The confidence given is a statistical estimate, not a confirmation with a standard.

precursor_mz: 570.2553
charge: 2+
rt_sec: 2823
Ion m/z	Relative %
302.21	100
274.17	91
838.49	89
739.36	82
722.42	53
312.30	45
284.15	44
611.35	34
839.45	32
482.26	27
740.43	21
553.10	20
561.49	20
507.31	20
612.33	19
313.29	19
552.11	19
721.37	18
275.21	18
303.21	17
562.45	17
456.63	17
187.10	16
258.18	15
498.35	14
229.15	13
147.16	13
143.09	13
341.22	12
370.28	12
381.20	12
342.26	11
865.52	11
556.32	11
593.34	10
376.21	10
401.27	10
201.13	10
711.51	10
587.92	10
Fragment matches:
- 147.16: y1 +K
- 381.20: y3 +M[Dioxidation]A
- 482.26: y4 +T
- 611.35: y5 +E
- 739.36: y6 +Q
- 370.28: y6^2+
- 838.49: y7 +V
- 302.21: b2 +DW
- 401.27: b3 +V
- 593.34: y5-H2O
- 721.37: y6-H2O
- 722.42: y6-NH3
- 284.15: b2-H2O
- 274.17: a2
- 561.49: precursor-H2O^2+
- 740.43: y6 M+1
- 839.45: y7 M+1
Candidate peptides:
  DWVQETM[Dioxidation]AK: very likely
Chemical formula: C48H74N12O18S | Intensity explained: 64% | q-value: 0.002 | Neutral mass: 1138.496 Da | Order not fixed by the main ion series: D1-W2, M7-A8

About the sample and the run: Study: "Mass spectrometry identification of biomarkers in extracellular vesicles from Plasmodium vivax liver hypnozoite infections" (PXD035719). The sample: material: plasma extracellular vesicles. Peptides were generated by digestion with trypsin. Instrument: Orbitrap Fusion Lumos, HCD. Fragments were measured at unit resolution, so match them within 0.5 m/z.